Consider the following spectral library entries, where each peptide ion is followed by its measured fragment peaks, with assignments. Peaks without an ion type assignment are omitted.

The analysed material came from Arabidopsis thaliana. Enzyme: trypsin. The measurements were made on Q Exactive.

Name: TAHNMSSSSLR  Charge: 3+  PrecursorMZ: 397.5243
86.097 / 0.33 [imm L/I]
87.056 / 0.07 [imm N]
104.053 / 0.49 [imm M]
110.071 / 0.34 [imm H]
145.097 / 0.25 [a2]
147.076 / 0.08 [internal SS-CO]
157.061 / 0.07 [internal SS-H2O]
173.092 / 0.05 [b2]
175.072 / 0.06 [internal SS]
175.119 / 0.52 [y1]
209.103 / 0.08 [internal AH]
212.601 / 0.07 [b4++]
252.110 / 0.22 [internal HN]
269.116 / 0.06 [b5-H2O++]
271.177 / 0.08 [y2-NH3]
288.202 / 0.24 [y2]
310.151 / 0.20 [b3]
375.234 / 0.58 [y3]
424.192 / 0.46 [b4]
462.266 / 0.96 [y4]
549.298 / 1.00 [y5]
555.238 / 0.19 [b5]
618.326 / 0.06 [y6-H2O]
636.334 / 0.45 [y6]
Probability: 0.99

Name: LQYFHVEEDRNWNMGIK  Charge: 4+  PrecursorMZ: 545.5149
159.092 / 0.10 [imm W]
159.113 / 0.52 [y3++]
225.123 / 0.10 [b2-NH3]
242.149 / 0.26 [b2]
260.196 / 0.31 [y2]
317.216 / 0.10 [y3]
448.196 / 0.31 [internal YFH]
543.261 / 0.59 [y13+++]
567.280 / 0.17 [y9++]
592.279 / 0.09 [y14+++]
631.803 / 0.10 [y10++]
646.633 / 0.15 [y15+++]
696.323 / 0.27 [y11++]
696.820 / 0.41 [y11++ 13C]
745.852 / 1.00 [y12++]
814.384 / 0.65 [y13++]
887.915 / 0.29 [y14++]
Probability: 0.99

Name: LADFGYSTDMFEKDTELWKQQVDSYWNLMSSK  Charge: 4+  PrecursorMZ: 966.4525
300.155 / 1.00 [b3]
315.182 / 0.05 [internal WK]
320.125 / 0.28 [internal DFG]
321.175 / 0.30 [y3]
391.162 / 0.04 [internal ADFG]
452.216 / 0.32 [y4]
455.194 / 0.04 [internal FGYS]
483.188 / 0.05 [internal DFGY]
484.286 / 0.04 [internal KQQV]
504.248 / 0.05 [b5]
565.297 / 0.07 [y5]
667.313 / 0.05 [b6]
679.344 / 0.25 [y6]
857.414 / 0.18 [y14++]
865.421 / 0.26 [y7]
950.457 / 0.05 [y15++]
1028.499 / 0.07 [y8]
1066.159 / 0.18 [y26+++]
1113.549 / 0.05 [y18-NH3++]
1115.519 / 0.33 [y9]
1139.518 / 0.22 [b19++]
1179.567 / 0.06 [y19++]
1230.549 / 0.49 [y10]
1243.602 / 0.12 [y20++]
1250.578 / 0.06 [y31+++]
1308.120 / 0.05 [y21++]
1329.610 / 0.33 [y11]
1381.668 / 0.12 [y22++]
1457.665 / 0.33 [y12]
1505.670 / 0.05 [b13]
1567.701 / 0.06 [y13-H2O]
1568.713 / 0.13 [y13-NH3]
1585.737 / 0.37 [y13]
1598.736 / 0.12 [y26++]
1704.710 / 0.05 [b15-NH3]
1713.801 / 0.07 [y14]
1899.909 / 0.05 [y15]
Probability: 0.90